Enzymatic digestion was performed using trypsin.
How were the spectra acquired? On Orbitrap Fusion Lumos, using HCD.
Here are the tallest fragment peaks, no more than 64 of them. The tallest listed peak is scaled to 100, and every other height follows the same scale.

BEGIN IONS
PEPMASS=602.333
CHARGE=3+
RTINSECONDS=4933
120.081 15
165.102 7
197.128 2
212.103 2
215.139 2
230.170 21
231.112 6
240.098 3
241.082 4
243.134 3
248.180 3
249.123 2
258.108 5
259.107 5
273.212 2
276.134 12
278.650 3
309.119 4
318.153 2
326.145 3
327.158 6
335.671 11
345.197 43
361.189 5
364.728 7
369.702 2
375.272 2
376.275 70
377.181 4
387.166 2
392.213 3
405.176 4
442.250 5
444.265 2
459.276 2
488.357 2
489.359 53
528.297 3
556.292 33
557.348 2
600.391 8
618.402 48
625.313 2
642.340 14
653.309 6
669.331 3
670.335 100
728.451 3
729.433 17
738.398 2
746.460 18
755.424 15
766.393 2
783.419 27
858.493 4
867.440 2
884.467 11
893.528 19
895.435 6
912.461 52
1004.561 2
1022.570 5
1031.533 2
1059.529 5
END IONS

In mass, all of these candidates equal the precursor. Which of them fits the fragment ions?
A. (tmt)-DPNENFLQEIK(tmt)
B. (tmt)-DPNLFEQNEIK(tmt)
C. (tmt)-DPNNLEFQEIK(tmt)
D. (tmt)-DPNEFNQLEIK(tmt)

Pick C, (tmt)-DPNNLEFQEIK(tmt). Matching the b and y ions to the spectrum gives 8 for A, 6 for B, 13 for C and 6 for D.

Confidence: confident
Peak identities: 376.275 [y1]; 489.359 [y2]; 618.402 [y3]; 746.460 [y4]; 893.528 [y5]; 1022.570 [y6]; 345.197 [b1]; 442.250 [b2]; 556.292 [b3]; 670.335 [b4]; 783.419 [b5]; 912.461 [b6]; 1059.529 [b7]; 600.391 [y3-H2O]; 728.451 [y4-H2O]; 729.433 [y4-NH3]; 364.728 [y4-H2O++]; 1004.561 [y6-H2O]; 653.309 [b4-NH3]; 766.393 [b5-NH3]; 895.435 [b6-NH3]; 528.297 [a3]; 642.340 [a4]; 755.424 [a5]; 884.467 [a6]; 1031.533 [a7]; 212.103 [internal-PN]; 215.139 [internal-LE-CO]; 240.098 [internal-QE-H2O]; 243.134 [internal-LE]; 258.108 [internal-QE]; 276.134 [internal-FQ]; 326.145 [internal-PNN]; 387.166 [internal-EFQ-H2O]; 405.176 [internal-EFQ]; 120.081 [immonium F]; 230.170 [intact tag]